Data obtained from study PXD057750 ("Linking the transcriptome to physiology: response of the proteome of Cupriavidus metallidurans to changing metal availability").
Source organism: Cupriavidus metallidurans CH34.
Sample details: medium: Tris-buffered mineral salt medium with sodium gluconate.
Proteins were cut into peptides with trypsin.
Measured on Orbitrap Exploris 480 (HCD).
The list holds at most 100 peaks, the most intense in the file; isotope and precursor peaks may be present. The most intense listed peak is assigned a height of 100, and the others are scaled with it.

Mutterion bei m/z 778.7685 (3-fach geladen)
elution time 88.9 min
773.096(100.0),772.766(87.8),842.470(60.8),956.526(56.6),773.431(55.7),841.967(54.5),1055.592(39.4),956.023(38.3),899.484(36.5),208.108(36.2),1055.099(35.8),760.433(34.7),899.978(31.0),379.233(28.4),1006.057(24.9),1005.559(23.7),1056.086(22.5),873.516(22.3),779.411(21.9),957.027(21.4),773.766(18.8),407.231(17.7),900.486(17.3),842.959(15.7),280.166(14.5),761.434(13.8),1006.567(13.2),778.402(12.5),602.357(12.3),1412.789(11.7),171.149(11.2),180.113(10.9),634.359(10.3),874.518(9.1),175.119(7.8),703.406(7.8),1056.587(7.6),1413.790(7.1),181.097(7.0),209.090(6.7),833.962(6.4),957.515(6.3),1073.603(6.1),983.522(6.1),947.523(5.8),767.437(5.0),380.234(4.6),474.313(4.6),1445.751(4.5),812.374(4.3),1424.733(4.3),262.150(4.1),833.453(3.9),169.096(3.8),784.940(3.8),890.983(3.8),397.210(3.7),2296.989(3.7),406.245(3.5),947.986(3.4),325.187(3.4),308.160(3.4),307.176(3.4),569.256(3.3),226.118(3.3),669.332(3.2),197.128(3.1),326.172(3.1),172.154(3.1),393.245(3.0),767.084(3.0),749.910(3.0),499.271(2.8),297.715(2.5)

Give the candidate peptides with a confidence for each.
QPVVIDNRPGANSLIGTQLVSR (prob. 0.99)

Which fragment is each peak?
175.119  y1
197.128  int. PV
208.108  b2-H2O
209.090  b2-NH3
226.118  b2
262.150  y2
307.176  b3-H2O
308.160  b3-NH3
325.187  b3
406.245  b4-H2O
407.231  b4-NH3
602.357  y5
634.359  b6-H2O
703.406  y6
760.433  y7
761.434  y7 13C
772.766  prec-H2O^3
773.096  prec-H2O^3 13C
773.431  prec-H2O^3 13C2
773.766  prec-H2O^3 13C3
784.940  y15^2
833.453  y16-NH3^2
833.962  y16-NH3^2 13C
841.967  y16^2
842.470  y16^2 13C
873.516  y8
874.518  y8 13C
899.484  y17^2
947.523  y18-NH3^2
956.023  y18^2
956.526  y18^2 13C
957.027  y18^2 13C2
1005.559  y19^2
1006.057  y19^2 13C
1006.567  y19^2 13C2
1055.099  y20^2
1055.592  y20^2 13C
1056.086  y20^2 13C2
1056.587  y20^2 13C3
1412.789  y14
1413.790  y14 13C

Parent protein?
Extra-cytoplasmic solute receptor protein (bug, Q1LBW4), residues 60 to 81.

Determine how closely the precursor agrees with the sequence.
The error is +0.9 ppm relative to the theoretical m/z of 778.7678.

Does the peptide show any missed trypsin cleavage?
No, none.

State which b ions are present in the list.
b2 and b3.